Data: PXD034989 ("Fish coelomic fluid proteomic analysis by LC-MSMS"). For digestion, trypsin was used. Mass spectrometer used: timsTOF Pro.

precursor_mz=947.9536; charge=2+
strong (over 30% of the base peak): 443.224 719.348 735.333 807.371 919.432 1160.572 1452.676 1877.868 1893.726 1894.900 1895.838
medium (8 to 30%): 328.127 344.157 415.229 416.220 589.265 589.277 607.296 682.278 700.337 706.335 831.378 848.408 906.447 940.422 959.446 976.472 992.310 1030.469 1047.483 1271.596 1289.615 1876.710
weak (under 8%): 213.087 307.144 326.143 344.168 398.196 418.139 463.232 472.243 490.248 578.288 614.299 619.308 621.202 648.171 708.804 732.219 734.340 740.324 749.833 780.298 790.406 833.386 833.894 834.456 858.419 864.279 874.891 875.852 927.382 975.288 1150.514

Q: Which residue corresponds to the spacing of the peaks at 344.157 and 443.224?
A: That is a gap of 99.067, so it matches valine (V) (residue mass 99.068).

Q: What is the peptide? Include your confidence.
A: TQNVYELQEAGAQGVC(cam)K (99%)

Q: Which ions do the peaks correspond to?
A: b2-NH3 = 213.087, y2 = 307.144, b3-H2O = 326.143, b3 = 344.157, a4 = 415.229, b4 = 443.224, y4 = 463.232, b5-NH3 = 589.265, y7 = 719.348, b6 = 735.333, b7-NH3 = 831.378, y15++ = 833.386, y15++ isotope = 833.894, b7 = 848.408, y9 = 919.432, b8-NH3 = 959.446, b8 = 976.472, y10-NH3 = 1030.469, y10 = 1047.483, y11 = 1160.572, y12-H2O = 1271.596, y12 = 1289.615, y13 = 1452.676, precursor = 1894.900

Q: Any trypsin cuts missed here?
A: It has none.